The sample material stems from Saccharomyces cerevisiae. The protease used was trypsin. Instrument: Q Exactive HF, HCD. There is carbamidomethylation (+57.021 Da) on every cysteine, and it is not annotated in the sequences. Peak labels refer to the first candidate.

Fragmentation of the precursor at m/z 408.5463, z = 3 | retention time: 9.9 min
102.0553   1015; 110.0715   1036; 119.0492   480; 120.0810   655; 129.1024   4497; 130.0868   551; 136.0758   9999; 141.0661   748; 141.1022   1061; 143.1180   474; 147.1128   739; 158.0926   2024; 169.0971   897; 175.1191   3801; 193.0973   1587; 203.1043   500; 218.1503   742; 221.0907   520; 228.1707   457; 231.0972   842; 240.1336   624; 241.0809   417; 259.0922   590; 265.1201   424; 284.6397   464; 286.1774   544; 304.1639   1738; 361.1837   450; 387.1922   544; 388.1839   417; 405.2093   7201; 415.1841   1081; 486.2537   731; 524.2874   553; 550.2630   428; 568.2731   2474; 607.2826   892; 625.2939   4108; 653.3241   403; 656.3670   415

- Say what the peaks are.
  175.1191	y1 +R
304.1639	y2 +E
405.2093	y3 +T
568.2731	y4 +Y
284.6397	y4++
625.2939	y5 +G
228.1707	b2 +VK
486.2537	b4 +EE
656.3670	b6 +LG
158.0926	y1-NH3
388.1839	y3-NH3
550.2630	y4-H2O
607.2826	y5-H2O
361.1837	y6-NH3++
193.0973	internal-GY-CO
203.1043	internal-TE-CO
221.0907	internal-GY
231.0972	internal-TE
241.0809	internal-EE-H2O
259.0922	internal-EE
265.1201	internal-YT
102.0553	imm E
136.0758	imm Y

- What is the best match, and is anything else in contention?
  VKEELGYTER (strong, 95%)

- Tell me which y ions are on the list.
  y1, y2, y3, y4 and y5.

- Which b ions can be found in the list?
  b2, b4 and b6.

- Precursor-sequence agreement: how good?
  Expected m/z 408.5471; deviation -1.9 ppm.